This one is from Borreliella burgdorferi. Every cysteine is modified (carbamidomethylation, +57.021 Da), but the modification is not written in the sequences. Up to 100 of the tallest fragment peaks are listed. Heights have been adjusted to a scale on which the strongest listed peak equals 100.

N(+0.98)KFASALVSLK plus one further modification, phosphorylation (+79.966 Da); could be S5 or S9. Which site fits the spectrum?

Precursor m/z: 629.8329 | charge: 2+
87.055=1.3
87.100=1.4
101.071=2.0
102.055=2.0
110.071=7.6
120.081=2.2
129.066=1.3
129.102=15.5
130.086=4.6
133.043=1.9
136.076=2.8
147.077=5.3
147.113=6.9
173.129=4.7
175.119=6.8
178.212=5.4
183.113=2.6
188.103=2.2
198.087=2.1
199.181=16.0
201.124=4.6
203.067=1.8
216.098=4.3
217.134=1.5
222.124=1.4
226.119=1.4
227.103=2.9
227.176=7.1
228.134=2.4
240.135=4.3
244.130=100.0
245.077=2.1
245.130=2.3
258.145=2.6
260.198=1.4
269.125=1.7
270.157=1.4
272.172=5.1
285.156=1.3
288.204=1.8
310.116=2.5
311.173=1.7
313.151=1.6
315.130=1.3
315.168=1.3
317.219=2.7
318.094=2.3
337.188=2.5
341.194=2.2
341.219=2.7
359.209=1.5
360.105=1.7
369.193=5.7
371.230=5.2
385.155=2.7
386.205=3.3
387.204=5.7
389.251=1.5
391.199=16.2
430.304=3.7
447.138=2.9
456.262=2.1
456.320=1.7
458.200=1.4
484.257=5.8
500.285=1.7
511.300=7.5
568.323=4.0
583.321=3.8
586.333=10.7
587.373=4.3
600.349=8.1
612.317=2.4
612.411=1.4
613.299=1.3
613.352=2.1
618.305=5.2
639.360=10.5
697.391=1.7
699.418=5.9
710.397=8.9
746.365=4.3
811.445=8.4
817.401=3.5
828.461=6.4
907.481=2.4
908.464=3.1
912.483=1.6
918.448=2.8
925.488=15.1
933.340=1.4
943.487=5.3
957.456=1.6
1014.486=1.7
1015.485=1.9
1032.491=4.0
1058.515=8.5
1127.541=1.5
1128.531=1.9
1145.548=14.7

Checked against y5 at 639.360 and y6 at 710.397: S9 fits, no fit for S5. The site is S9: N(+0.98)KFASALVS(+79.97)LK.

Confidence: 95%
Explained peaks:
m/z 120.081: imm(F)
m/z 129.102: y1-H2O
m/z 130.086: y1-NH3
m/z 147.113: y1
m/z 226.119: b2-H2O
m/z 227.103: b2-NH3
m/z 244.130: b2
m/z 245.130: b2 isotope
m/z 260.198: y2
m/z 311.173: y5-H2O^2
m/z 371.230: int. SALV
m/z 391.199: b3
m/z 612.411: y6-H3PO4
m/z 639.360: y5
m/z 710.397: y6